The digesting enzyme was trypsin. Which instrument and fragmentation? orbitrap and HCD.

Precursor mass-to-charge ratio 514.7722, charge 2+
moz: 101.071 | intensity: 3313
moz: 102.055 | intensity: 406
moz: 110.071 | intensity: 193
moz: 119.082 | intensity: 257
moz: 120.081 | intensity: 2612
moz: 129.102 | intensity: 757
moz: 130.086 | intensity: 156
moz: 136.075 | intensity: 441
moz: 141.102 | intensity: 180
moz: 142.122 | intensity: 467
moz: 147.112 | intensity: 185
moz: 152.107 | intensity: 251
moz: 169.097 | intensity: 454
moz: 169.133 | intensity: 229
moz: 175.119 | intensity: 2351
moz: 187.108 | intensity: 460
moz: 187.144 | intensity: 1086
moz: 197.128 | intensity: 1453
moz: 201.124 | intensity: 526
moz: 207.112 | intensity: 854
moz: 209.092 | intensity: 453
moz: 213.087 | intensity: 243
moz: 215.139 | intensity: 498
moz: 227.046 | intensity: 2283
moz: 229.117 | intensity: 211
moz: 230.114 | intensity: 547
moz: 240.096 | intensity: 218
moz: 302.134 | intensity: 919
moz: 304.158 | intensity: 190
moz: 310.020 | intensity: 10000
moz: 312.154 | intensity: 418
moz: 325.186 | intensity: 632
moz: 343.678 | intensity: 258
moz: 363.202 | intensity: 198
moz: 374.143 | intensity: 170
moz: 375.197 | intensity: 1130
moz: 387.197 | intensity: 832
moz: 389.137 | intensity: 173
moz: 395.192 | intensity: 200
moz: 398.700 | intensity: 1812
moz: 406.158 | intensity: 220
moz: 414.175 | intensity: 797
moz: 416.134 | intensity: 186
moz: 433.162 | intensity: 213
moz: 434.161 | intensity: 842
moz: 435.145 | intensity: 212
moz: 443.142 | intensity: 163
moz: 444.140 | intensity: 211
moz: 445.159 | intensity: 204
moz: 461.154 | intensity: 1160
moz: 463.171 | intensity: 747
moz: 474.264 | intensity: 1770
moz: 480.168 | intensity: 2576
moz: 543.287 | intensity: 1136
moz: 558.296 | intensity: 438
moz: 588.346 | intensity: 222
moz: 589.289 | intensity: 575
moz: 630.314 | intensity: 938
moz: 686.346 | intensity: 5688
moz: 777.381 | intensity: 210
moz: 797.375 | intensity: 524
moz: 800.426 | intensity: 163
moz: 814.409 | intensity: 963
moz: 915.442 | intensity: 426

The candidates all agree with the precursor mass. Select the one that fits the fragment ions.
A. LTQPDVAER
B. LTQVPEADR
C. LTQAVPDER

A, sequence LTQPDVAER.

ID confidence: near certain
What each peak is:
m/z 175.119: y1 +R
m/z 304.158: y2 +E
m/z 375.197: y3 +A
m/z 474.264: y4 +V
m/z 589.289: y5 +D
m/z 686.346: y6 +P
m/z 343.678: y6++
m/z 814.409: y7 +Q
m/z 915.442: y8 +T
m/z 215.139: b2 +LT
m/z 797.375: y7-NH3
m/z 398.700: y7-H2O++
m/z 197.128: b2-H2O
m/z 325.186: b3-H2O
m/z 187.144: a2
m/z 312.154: internal PDV
m/z 101.071: imm Q
m/z 102.055: imm E